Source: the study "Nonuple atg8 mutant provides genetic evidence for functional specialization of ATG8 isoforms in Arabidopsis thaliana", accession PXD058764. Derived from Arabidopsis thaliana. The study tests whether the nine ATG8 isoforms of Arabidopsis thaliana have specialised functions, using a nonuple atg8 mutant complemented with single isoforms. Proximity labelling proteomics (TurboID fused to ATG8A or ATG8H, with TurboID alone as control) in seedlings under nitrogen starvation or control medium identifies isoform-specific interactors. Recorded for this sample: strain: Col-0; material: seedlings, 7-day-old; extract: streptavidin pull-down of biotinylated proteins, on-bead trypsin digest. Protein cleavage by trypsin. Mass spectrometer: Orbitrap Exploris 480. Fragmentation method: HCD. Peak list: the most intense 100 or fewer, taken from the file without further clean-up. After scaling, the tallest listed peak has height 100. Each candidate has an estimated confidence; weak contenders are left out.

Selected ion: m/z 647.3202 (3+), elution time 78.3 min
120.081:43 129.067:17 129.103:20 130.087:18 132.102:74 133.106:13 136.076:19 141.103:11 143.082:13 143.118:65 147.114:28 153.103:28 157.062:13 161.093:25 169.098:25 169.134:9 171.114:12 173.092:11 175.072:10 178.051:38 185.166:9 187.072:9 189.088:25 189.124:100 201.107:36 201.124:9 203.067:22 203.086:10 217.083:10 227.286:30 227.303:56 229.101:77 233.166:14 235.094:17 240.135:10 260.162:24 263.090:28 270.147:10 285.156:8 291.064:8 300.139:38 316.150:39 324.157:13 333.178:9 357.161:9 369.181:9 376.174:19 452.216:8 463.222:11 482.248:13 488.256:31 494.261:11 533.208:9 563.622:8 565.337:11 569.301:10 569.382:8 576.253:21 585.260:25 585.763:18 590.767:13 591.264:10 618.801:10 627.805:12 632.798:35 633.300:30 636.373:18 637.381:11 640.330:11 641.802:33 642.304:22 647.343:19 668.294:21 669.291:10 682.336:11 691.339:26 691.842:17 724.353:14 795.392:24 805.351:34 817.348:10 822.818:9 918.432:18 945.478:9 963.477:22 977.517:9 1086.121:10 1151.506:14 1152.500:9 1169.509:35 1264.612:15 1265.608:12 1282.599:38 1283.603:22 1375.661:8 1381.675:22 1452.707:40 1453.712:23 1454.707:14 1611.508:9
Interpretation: TSSETSSHPPGTIVAPMAGL, probability 90%
Chemical formula: C82H134N22O30S
Error: +1.6 ppm
Cleavages seen: 8 of 19
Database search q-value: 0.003
Observed mass: 1938.939 Da
Interpreted peaks:
132.102,y1
133.106,y1 isotope
161.093,a2
171.114,y2-H2O
189.088,b2
189.124,y2
260.162,y3
300.139,internal-APM
357.161,internal-PMAG
488.256,y5
565.337,internal-PPGTIV
576.253,b12-H2O++
585.260,b12++
585.763,b12++ isotope
632.798,b13-H2O++
633.300,b13-H2O++ isotope
641.802,b13++
642.304,b13++ isotope
682.336,b14-H2O++
691.339,b14++
691.842,b14++ isotope
1151.506,b12-H2O
1152.500,b12-H2O isotope
1169.509,b12
1282.599,b13
1283.603,b13 isotope
1381.675,b14
1452.707,b15
1453.712,b15 isotope
1454.707,b15 2nd isotope